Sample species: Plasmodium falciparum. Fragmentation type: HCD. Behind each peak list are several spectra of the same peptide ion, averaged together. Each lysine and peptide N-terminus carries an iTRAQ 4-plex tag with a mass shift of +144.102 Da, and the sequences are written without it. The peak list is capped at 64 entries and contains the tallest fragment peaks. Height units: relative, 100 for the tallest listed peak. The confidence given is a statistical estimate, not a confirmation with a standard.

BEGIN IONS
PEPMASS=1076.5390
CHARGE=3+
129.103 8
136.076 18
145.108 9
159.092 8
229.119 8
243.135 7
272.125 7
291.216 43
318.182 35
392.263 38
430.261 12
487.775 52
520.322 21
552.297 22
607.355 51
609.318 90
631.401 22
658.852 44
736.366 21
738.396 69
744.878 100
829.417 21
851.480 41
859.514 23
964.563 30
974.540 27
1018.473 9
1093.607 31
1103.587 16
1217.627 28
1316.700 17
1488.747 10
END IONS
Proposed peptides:
1. VKDLDDENVGDVSMDDVELIMSQTK [confident]
Mods: only the fixed ones | Elemental formula: C127[13C]9H227N32[15N]3O50S2 | Theoretical neutral mass: 3226.5950 Da | Matched intensity: 93% | Order taken from the database: V1-D3, L4-D5, G10-D11, V12-D16
Fragment annotation: 145.108 [cleaved tag]; 229.119 [internal DL]; 243.135 [internal EL]; 272.125 [internal VGD]; 291.216 [y1]; 392.263 [y2]; 430.261 [b5^2]; 487.775 [b6^2]; 520.322 [y3]; 552.297 [b7^2]; 607.355 [y4]; 609.318 [b8^2]; 631.401 [b3]; 658.852 [b9^2]; 736.366 [b11-NH3^2]; 738.396 [y5]; 744.878 [b11^2]; 829.417 [b13-NH3^2]; 851.480 [y6]; 859.514 [b5]; 964.563 [y7]; 974.540 [b6]; 1018.473 [b16^2]; 1093.607 [y8]; 1103.587 [b7]; 1217.627 [b8]; 1316.700 [b9]; 1488.747 [b11]